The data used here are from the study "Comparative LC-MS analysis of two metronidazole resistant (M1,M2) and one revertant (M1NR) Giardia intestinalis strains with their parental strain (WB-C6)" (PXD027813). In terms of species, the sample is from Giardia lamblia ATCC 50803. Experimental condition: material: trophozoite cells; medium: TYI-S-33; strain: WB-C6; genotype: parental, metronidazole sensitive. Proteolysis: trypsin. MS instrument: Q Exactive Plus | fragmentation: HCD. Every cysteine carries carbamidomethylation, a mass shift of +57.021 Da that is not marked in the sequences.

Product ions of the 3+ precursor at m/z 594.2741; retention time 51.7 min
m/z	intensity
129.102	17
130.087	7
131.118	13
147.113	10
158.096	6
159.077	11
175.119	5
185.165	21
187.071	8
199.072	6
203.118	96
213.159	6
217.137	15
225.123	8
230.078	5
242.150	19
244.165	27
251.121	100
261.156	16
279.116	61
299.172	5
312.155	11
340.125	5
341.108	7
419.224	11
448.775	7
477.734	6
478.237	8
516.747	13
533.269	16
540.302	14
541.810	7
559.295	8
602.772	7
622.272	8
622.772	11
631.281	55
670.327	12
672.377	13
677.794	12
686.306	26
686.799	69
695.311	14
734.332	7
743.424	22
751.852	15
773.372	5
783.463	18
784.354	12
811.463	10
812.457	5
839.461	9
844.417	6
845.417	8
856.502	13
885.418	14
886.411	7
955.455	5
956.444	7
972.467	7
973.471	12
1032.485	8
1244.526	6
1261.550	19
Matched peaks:
- y1-18, 129.102
- y1-17, 130.087
- y1, 147.113
- int GT, 159.077
- int GGD, 230.078
- int IQ, 242.150
- a2, 251.121
- y3, 261.156
- b2, 279.116
- int IQG, 299.172
- y5, 419.224
- y10^2, 516.747
- y6, 533.269
- y12^2, 602.772
- y13-18^2, 622.272
- y13-17^2, 622.772
- y13^2, 631.281
- y7, 670.327
- y14-18^2, 686.306
- y14-17^2, 686.799
- y14^2, 695.311
- y15^2, 751.852
- y9, 885.418
- y10, 1032.485
- y13-17, 1244.526
- y13, 1261.550
Suggested sequence: FMIQGGDFTNHNGTGGK 99%
Mods: none
Formula: C76H113N23O25S
Calculated monoisotopic mass: 1779.7999 Da
Share of listed intensity explained: 55%
From protein: Peptidyl-prolyl cis-trans isomerase (GL50803_0017163, A8BC67)
Residues: 63-79